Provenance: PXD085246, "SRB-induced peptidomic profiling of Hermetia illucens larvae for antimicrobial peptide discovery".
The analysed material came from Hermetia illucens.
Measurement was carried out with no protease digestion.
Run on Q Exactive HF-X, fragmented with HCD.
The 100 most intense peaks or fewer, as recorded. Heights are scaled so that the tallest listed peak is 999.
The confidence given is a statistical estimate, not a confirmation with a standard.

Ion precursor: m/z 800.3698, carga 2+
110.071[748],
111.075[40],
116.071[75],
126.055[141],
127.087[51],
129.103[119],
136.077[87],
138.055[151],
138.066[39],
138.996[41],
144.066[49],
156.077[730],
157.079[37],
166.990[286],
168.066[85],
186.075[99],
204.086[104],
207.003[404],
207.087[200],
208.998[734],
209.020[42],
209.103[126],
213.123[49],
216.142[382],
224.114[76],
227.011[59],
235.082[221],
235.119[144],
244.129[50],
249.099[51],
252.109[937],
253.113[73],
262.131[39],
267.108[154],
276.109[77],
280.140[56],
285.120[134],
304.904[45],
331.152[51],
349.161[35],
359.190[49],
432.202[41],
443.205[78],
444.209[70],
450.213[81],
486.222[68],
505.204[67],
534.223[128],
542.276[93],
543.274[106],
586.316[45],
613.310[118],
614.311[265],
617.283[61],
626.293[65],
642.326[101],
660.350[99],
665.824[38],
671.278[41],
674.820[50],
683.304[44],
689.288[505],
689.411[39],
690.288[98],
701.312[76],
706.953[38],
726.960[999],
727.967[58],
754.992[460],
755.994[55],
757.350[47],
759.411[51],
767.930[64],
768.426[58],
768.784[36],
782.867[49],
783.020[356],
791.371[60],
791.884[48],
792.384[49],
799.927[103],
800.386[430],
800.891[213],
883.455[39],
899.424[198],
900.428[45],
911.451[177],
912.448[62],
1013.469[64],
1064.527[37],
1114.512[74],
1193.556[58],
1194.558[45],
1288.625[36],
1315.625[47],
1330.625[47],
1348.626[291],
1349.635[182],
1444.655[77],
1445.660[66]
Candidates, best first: {"HNPHTNPLPSGYEH": "confident, 99%"}
Mods: none
Mass error: +1.5 ppm
Cleavages seen: 9 of 13
Source protein: Cytochrome c oxidase subunit (HERILL_LOCUS13394, A0A7R8V3E7)
Residues: 96-109
Organism: Hermetia illucens
Observed mass: 1598.725 Da
Peak assignments: imm H (110.07), imm H+i (111.08), imm Y (136.08), y1-H2O (138.07), y1 (156.08), y1+i (157.08), a2 (224.11), b2-NH3 (235.08), PH internal (235.12), b2 (252.11), b2+i (253.11), y2-H2O (267.11), y2 (285.12), b3-H2O (331.15), b3 (349.16), y8(2+) (450.21), b4 (486.22), y4 (505.20), PSGYE internal (534.22), y11-H2O(2+) (617.28), y11(2+) (626.29), PHTNPL internal (660.35), y6-H2O (671.28), y12(2+) (674.82), b6-H2O (683.30), y6 (689.29), y6+i (690.29), b6 (701.31), precursor-H2O(2+) (791.37), a8 (883.46), y8 (899.42), y8+i (900.43), b8 (911.45), b8+i (912.45), y9 (1013.47), y10 (1114.51), b12 (1315.63), y12-H2O (1330.63), y12 (1348.63), y12+i (1349.64), b13 (1444.66), b13+i (1445.66)